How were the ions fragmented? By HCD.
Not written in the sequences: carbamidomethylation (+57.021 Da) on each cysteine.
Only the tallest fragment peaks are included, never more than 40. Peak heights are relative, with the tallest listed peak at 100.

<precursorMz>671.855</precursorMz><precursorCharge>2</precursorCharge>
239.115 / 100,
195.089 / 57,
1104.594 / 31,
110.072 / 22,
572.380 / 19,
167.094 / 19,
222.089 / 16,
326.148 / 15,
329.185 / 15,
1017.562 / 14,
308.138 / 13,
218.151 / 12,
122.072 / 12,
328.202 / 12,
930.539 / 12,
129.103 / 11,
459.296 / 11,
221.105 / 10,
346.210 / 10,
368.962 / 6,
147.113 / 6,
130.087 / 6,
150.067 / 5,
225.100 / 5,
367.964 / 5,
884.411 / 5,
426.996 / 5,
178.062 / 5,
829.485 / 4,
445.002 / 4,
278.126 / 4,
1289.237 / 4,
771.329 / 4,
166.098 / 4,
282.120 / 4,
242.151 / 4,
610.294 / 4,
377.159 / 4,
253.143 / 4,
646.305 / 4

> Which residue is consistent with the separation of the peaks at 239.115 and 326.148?
They sit 87.033 apart, and that matches serine (S) (residue mass 87.032).

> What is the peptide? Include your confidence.
- THSSTAADLLQAK | 0.99

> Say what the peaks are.
b2 239.115
y11 1104.594
Imm-H 110.072
y5 572.380
b3 326.148
y3-NH3 329.185
y10 1017.562
b3-H2O 308.138
y2 218.151
y3-H2O 328.202
y9 930.539
y1-H2O 129.103
y4 459.296
b2-H2O 221.105
y3 346.210
y1 147.113
y1-NH3 130.087
internal-HS 225.100
b9 884.411
y8 829.485
b8 771.329
internal-LQ 242.151
b8-H2O++ 377.159

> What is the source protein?
A-kinase anchor protein 9 (AKAP9, Q99996), residues 255 to 267.